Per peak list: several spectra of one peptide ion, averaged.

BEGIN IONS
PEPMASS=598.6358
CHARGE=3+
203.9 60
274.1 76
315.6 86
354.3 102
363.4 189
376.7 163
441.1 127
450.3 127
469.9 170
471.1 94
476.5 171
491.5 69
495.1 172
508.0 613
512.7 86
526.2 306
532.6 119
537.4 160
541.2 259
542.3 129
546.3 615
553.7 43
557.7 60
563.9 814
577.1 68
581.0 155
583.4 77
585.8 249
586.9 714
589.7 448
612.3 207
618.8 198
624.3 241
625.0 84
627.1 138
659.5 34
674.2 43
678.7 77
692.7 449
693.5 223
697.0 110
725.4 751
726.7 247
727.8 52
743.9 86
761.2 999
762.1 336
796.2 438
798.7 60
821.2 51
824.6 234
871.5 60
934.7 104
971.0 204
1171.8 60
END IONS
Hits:
  SWHNVTGSTVIAAHEGK (near certain, 99%)
Modifications: none | Chemical formula: C78H120N24O25 | Explained intensity: 44% | Backbone bonds with an ion: 7 of 16 | Source protein: Alkaline phosphatase isozyme conversion protein (iap, P10423) | Protein positions: 91-107 | Species: Escherichia coli | Order taken from the database: S1-W2, N4-V5, T6-V10, A13-E15, G16-K17
What each peak is: 203.9 = y2, 541.2 = y5, 612.3 = y6, 725.4 = y7, 585.8 = y12^2+, 692.7 = y14^2+, 761.2 = y15^2+, 508.0 = y15^3+, 274.1 = b2, 624.3 = b5, 796.2 = b15^2+, 363.4 = b6^2+ or y7^2+, 526.2 = b10-H2O^2+ or y11-H2O^2+, 618.8 = b12-NH3^2+ or b12-H2O^2+, 824.6 = b16^2+ or y8

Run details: Species of origin: Escherichia coli. Fragmentation mode: CID. Fragment masses are of low resolution, good to about 0.5 m/z.